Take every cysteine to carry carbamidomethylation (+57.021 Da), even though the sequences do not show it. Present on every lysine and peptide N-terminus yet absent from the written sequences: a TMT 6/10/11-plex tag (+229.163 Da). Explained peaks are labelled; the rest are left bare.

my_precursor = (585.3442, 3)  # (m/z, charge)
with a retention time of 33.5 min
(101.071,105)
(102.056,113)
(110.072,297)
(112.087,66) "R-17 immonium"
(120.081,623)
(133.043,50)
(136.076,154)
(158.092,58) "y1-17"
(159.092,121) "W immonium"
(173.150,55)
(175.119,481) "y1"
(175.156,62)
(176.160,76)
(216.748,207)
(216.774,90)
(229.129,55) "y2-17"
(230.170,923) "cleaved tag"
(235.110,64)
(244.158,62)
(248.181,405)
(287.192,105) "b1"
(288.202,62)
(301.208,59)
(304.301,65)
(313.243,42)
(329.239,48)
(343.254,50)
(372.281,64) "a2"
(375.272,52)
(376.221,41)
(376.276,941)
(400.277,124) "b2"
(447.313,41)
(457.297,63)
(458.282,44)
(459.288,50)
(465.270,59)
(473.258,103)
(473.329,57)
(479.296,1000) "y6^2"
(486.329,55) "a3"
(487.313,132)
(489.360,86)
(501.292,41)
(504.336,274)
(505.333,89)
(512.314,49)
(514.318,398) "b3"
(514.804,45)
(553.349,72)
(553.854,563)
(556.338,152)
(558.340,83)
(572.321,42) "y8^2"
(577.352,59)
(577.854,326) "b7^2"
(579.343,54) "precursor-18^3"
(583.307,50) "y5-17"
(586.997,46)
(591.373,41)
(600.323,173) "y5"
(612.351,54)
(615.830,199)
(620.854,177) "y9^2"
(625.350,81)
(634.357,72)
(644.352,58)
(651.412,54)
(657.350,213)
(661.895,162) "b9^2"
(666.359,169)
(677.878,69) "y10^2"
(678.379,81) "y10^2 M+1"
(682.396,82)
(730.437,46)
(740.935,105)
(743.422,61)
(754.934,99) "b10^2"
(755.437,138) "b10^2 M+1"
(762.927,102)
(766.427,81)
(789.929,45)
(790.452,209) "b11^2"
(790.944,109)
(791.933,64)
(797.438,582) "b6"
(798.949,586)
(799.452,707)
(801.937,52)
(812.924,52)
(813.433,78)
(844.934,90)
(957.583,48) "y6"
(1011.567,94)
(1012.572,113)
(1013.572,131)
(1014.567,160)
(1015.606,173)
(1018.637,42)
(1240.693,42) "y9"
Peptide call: GINPADKPAWAR - 0.99
Modified residues: only the fixed ones | Calculated monoisotopic mass: 1753.0041 Da | Precursor error: +3.8 ppm | Share of listed intensity explained: 37% | Bonds covered: 9 of 11 | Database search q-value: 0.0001 | Protein: Misshapen-like kinase 1 (Mink1, F1LP90) | Position in protein: 511-522 | Protein's organism: Rattus norvegicus | Order not shown by the fragments: A5-D6, P8-A9

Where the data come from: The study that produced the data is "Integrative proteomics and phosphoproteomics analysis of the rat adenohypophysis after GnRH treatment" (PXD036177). Sample: Rattus norvegicus. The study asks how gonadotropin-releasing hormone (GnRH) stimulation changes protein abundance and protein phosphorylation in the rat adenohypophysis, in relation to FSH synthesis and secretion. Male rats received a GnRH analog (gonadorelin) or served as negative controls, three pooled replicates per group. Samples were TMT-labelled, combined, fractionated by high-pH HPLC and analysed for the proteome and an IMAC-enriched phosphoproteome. Recorded for this sample: material: adenohypophysis; multiplexed conditions: negative control and GnRH (gonadorelin) treated. The enzyme used for digestion was trypsin. The spectra come from Q Exactive HF, and fragmentation was by HCD.